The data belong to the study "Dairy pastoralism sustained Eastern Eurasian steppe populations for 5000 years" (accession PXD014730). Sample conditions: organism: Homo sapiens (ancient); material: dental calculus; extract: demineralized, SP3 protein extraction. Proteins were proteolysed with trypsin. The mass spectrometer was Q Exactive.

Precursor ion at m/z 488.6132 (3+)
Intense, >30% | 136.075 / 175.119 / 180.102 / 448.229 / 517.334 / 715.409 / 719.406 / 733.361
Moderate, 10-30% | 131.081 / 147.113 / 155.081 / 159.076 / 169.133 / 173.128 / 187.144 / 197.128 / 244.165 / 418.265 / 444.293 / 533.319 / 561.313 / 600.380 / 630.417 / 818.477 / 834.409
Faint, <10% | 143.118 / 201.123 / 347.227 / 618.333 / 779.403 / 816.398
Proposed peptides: {"RYAGIGDTIVATVK": "almost certain, 99%"}
Modified residues: none
Molecular formula: C65H110N18O20
Calculated mass: 1462.8144 Da
Error: +2.3 ppm
Share of listed intensity explained: 54%
Neutral mass: 1462.818 Da
Peak assignments:
ion	m/z
Imm-Y	136.08
y1	147.11
y4-NH3++	201.12
y3	347.23
y4	418.27
b4	448.23
y5	517.33
a5	533.32
b5	561.31
b6	618.33
y6	630.42
b7	733.36
b8-H2O	816.40
b8	834.41